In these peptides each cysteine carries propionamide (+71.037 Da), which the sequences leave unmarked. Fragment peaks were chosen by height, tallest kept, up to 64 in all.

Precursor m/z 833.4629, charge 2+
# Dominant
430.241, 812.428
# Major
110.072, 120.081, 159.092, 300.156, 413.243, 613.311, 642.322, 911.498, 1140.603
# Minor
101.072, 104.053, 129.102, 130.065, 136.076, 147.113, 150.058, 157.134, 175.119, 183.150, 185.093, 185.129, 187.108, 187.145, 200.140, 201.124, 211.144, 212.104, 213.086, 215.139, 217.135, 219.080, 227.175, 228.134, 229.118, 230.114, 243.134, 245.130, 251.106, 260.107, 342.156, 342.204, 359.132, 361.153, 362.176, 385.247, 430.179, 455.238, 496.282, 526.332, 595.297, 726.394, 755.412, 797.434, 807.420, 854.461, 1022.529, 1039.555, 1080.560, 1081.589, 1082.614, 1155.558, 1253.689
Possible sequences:
- AIDLLTQVGIPDPASR (99%)
Mass error: +0.9 ppm | Explained intensity: 62% | Cleavages seen: 11 of 15
Peak labels: {"101.07": "Imm-Q", "157.13": "a2", "175.12": "y1", "183.15": "int. IP-CO", "185.09": "int. PD-CO", "185.13": "b2", "187.15": "int. LT-CO", "200.14": "int. QV-CO", "201.12": "int. ID-CO", "211.14": "int. IP", "212.10": "int. TQ-H2O", "213.09": "int. PD", "215.14": "int. LT", "227.18": "int. LL", "228.13": "int. QV", "229.12": "int. ID", "230.11": "int. TQ", "300.16": "b3", "342.20": "int. IDL", "385.25": "a4", "413.24": "b4", "430.24": "y4", "642.32": "y6", "755.41": "y7", "812.43": "y8", "911.50": "y9", "1022.53": "y10-NH3", "1039.56": "y10", "1140.60": "y11", "1253.69": "y12"}

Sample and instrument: Digested with trypsin. The peptides were measured on Q Exactive.